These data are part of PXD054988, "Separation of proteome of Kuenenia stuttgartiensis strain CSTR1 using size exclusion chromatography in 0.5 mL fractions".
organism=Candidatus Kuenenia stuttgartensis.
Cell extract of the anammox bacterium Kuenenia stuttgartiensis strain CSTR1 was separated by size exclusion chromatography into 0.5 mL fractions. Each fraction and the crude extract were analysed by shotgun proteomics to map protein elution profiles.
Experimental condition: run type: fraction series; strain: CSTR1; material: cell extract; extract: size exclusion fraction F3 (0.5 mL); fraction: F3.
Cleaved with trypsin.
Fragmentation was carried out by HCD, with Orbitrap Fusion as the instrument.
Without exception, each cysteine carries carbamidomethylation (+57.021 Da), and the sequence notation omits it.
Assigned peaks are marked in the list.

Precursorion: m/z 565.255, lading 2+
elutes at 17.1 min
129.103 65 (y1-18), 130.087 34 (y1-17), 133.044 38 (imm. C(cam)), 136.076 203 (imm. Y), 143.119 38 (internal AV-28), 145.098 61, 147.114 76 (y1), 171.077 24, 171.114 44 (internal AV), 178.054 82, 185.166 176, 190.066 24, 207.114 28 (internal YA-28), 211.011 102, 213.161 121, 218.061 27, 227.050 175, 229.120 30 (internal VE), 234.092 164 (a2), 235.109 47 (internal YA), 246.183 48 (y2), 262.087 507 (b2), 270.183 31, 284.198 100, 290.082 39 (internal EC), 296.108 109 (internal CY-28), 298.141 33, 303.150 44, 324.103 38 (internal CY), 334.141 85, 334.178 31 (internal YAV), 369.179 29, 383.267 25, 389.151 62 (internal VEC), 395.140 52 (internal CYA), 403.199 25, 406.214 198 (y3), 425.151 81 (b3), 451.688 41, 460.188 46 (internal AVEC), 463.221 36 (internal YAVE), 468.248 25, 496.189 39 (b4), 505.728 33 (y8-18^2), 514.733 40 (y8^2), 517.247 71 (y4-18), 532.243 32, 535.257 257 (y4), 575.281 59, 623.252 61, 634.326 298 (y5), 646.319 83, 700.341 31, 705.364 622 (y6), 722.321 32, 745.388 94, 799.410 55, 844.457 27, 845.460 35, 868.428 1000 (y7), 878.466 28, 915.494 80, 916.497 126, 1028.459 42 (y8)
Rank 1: TCYAVECVK (firm)
Mods: only the fixed ones
Matched intensity: 69%
Backbone bonds with an ion: 8 of 8
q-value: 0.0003
From protein: PepSY domain-containing protein (KsCSTR_12210, Q1PY86)
Protein's organism: Kuenenia stuttgartiensis
Measured neutral mass: 1128.495 Da